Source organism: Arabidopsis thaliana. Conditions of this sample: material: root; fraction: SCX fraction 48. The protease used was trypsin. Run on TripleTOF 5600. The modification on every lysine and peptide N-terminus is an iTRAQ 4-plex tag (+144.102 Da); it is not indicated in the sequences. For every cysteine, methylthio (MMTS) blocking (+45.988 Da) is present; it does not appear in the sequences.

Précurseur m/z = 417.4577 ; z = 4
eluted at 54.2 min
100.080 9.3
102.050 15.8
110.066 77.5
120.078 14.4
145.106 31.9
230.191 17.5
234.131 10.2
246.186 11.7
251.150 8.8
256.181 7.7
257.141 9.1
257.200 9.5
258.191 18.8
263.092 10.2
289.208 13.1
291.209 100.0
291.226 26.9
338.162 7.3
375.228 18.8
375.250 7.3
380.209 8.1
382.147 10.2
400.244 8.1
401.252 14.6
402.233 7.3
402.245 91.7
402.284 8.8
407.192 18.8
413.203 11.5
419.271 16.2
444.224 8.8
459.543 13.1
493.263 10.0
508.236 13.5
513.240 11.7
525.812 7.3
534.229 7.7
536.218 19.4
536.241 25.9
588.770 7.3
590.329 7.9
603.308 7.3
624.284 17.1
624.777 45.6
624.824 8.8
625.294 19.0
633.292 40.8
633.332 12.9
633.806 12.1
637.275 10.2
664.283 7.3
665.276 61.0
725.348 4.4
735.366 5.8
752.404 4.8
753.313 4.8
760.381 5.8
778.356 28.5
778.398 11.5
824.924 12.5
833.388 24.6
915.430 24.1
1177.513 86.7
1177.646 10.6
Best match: LCEELHFDAQK (prob. 99%)
Formula: C67[13C]6H115N17[15N]2O21S2; Calculated monoisotopic mass: 1665.8098 Da; Mass error: -4.9 ppm; Explained intensity: 39%; Bonds covered: 8 of 10; Precursor neutral mass: 1665.802 Da; Residues the ladder does not order: F7-D8, Q10-K11
Ion assignments:
402.245: y(2)-NH3
1177.513: b(8)
665.276: b(4)
624.777: b(9)++
778.356: b(5)
536.241: b(3)
915.430: b(6)
258.191: b(1)
407.192: b(2)
419.271: y(2)
508.236: a(3)
413.203: precursor-NH3++++
637.275: a(4)
493.263: y(7)-NH3++
735.366: y(5)-NH3
752.404: y(5)